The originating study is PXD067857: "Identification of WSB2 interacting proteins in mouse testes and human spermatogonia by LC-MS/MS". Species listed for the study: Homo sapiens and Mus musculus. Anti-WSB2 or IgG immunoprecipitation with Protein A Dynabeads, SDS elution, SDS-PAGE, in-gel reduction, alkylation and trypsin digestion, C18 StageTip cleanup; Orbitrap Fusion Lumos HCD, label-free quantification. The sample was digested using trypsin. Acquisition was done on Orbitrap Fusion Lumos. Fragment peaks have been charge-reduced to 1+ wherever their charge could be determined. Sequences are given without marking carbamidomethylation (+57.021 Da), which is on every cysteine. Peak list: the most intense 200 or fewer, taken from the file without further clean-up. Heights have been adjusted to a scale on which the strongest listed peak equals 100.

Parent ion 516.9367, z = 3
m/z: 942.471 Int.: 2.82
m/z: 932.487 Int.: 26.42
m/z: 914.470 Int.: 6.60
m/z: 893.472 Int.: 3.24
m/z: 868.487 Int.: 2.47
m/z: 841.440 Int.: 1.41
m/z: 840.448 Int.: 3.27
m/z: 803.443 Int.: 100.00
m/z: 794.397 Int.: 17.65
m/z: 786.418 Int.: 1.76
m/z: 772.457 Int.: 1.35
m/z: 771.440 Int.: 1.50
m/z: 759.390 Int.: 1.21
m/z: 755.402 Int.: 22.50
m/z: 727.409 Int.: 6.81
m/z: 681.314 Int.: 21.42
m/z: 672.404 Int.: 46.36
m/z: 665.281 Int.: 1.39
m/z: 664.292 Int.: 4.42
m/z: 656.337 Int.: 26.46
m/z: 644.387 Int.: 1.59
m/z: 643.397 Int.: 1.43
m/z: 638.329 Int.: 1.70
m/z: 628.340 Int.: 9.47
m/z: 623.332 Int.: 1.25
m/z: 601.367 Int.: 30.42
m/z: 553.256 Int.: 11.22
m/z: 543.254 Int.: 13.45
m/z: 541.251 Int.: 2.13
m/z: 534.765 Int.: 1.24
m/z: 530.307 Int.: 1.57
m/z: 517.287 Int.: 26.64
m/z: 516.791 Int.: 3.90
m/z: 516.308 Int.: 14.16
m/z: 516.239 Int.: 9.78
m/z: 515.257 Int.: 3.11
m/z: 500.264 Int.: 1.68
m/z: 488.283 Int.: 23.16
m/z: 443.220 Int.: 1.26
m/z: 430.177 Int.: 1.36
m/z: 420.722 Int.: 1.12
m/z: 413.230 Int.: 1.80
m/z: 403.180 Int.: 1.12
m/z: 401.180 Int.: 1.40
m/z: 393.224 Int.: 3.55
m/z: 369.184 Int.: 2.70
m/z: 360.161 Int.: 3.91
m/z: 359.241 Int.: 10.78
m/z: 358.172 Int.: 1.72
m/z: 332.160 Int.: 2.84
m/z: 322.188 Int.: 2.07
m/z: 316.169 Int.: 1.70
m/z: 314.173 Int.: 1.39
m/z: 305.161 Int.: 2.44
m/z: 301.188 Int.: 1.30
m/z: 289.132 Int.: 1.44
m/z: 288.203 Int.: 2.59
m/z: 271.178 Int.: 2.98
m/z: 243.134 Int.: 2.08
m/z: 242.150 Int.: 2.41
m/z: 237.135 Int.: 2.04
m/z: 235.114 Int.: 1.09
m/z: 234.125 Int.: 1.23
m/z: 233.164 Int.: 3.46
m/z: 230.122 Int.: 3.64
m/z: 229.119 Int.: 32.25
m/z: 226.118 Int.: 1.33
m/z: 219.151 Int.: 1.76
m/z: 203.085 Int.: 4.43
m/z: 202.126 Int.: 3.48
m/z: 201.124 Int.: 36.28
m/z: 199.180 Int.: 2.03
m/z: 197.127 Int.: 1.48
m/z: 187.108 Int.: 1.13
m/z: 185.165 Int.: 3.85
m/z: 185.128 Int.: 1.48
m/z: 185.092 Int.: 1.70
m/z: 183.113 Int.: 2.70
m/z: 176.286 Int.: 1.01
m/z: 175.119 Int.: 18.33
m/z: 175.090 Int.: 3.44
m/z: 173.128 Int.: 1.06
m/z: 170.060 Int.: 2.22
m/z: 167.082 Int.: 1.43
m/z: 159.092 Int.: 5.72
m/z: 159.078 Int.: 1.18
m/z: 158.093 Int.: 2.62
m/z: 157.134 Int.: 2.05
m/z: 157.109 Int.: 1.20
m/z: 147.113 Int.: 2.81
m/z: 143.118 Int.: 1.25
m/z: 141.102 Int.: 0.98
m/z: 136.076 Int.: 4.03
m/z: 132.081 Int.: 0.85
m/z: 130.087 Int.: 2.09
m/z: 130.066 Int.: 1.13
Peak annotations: y1 +R = 175.119, y2 +F = 322.188, y3 +A = 393.224, y4 +C = 553.256, y5 +Q = 681.314, y6 +I = 794.397, y7 +V = 893.472, b3 +ERD = 401.180, b5 +AA = 543.254, b6 +I = 656.337, b7 +V = 755.402, b8 +I = 868.487, y1-H2O = 157.109, y1-NH3 = 158.093, y2-NH3 = 305.161, y5-NH3 = 664.292, y11-H2O++ = 623.332, b6-H2O = 638.329, a5 = 515.257, a6 = 628.340, a7 = 727.409
Proposed sequence: ERDAAIVIQCAFR - secure, 99%
Formula: C66H109N21O20S | Explained intensity: 26% | Bonds covered: 9 of 12 | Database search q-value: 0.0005 | Measured neutral mass: 1547.788 Da | Residues the ladder does not order: E1-D3